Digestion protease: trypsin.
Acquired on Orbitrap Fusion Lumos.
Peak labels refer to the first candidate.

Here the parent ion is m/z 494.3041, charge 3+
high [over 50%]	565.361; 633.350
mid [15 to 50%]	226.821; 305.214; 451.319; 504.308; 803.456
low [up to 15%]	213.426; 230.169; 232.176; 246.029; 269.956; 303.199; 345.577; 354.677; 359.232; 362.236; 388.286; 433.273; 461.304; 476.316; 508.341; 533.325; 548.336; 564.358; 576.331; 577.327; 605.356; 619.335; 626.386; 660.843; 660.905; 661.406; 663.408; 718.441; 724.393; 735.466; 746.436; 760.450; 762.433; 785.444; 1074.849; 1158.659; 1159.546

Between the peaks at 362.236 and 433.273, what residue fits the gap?
Gap 71.037: alanine (A), residue mass 71.037.

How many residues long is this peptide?
Residues: 9.

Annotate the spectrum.
451.319: y1, 565.361: y2, 735.466: y4, 362.236: b1, 433.273: b2, 504.308: b3, 633.350: b4, 746.436: b5, 803.456: b6, 548.336: y2-NH3, 718.441: y4-NH3, 785.444: b6-H2O, 476.316: a3, 605.356: a4, 305.214: cleaved tag

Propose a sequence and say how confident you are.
{"[TMTpro]-GAAELGLNK[TMTpro]": "high"}

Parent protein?
Uncharacterized protein (Bd0520, Q6MQF0), residues 107 to 115.

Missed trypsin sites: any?
It has none.

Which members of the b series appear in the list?
b1, b2, b3, b4, b5 and b6.

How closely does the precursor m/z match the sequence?
Calculated m/z: 494.3042; error: -0.1 ppm.